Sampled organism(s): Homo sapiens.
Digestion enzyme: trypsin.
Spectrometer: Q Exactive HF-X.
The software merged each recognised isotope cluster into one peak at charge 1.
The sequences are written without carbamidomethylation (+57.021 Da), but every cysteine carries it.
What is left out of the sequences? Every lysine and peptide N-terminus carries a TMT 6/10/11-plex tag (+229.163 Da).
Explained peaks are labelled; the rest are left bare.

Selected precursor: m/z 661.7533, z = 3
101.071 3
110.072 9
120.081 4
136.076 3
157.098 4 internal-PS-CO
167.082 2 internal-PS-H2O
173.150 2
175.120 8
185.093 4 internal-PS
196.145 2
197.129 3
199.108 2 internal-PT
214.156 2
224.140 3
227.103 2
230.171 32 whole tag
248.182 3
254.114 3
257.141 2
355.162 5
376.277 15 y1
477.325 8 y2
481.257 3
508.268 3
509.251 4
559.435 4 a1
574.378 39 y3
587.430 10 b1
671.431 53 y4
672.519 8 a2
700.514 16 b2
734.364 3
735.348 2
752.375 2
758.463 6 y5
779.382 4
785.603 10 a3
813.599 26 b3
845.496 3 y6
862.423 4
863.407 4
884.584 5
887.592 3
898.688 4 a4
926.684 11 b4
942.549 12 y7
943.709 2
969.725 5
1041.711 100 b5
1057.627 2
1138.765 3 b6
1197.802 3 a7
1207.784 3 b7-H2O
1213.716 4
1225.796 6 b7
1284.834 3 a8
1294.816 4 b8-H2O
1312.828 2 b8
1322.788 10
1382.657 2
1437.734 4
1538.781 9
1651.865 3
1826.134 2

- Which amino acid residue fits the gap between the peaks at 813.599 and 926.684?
  A difference of 113.085 is observed; it matches leucine or isoleucine (L/I), residue mass 113.084.

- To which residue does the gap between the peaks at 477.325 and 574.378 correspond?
  A residue mass of 97.053, that of proline (P), matches the observed gap of 97.053.

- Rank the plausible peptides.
  KLLLDPSSPPTK
Posterior probability: 0.99

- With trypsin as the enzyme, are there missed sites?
  Missed cleavage count: 1; located after K1.

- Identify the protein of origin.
  Ragulator complex protein LAMTOR1 (LAMTOR1, Q6IAA8), residues 20 to 31.